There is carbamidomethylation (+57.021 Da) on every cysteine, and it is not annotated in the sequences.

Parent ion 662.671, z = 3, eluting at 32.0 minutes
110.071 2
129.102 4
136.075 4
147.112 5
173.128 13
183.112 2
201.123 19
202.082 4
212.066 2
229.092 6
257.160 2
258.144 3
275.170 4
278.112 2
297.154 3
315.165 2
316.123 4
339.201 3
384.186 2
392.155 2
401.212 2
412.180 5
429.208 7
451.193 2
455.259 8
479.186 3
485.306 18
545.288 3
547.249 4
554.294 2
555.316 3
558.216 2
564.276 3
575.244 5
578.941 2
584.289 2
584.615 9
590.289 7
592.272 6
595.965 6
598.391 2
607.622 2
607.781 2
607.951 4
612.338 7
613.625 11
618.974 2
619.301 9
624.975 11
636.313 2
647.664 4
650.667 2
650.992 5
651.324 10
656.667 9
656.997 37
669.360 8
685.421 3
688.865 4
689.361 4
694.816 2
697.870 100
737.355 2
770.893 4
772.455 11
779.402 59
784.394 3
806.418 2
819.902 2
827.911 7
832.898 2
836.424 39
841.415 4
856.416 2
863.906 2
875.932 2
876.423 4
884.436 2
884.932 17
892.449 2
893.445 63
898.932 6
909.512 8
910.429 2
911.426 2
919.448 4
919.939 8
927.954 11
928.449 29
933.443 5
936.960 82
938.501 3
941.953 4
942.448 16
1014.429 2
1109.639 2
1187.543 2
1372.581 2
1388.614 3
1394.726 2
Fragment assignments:
697.870	y13++
936.960	y17++
893.445	y16++
779.402	y14++
836.424	y15++
656.997	precursor-NH3+++
928.449	y17-NH3++
201.123	b2+
485.306	y4+
884.932	y16-NH3++
173.128	a2+
772.455	y7+
927.954	y17-H2O++
624.975	y17+++
656.667	precursor-H2O+++
909.512	y8+
669.360	y12++
455.259	y8++
827.911	y15-NH3++
429.208	b4+
612.338	y11++
229.092	NN internal
595.965	y16+++
592.272	b5+
575.244	b5-NH3+
412.180	b4-NH3+
147.112	y1+
275.170	y2+
770.893	y14-NH3++
689.361	y13-NH3++
316.123	SNN internal
202.082	SN internal
688.865	y13-H2O++
129.102	y1-H2O+
136.075	immonium Y
479.186	SNNY internal
685.421	y6+
555.316	y10++
258.144	y2-NH3+
1388.614	b13+
564.276	a5+
297.154	b3-H2O+
339.201	PIQ internal
607.781	b11++
884.436	y16-H2O++
110.071	immonium H
401.212	a4+
598.391	y5+
1394.726	y13+
315.165	b3+
392.155	NNY internal
257.160	y2-H2O+
183.112	b2-H2O+
278.112	NY internal
856.416	b16++
694.816	b13++
Peptide matches:
#1 ISNNYGNNSLHSSLPIQK, probability 99%
Mods: none | Backbone bonds with an ion: 15 of 17 | Neutral mass: 1984.991 Da

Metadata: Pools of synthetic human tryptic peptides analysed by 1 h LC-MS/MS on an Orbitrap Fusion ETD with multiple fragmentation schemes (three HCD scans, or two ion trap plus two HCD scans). Conditions of this sample: run type: standard. Fragmented using HCD. These are synthetic peptides, not a digest.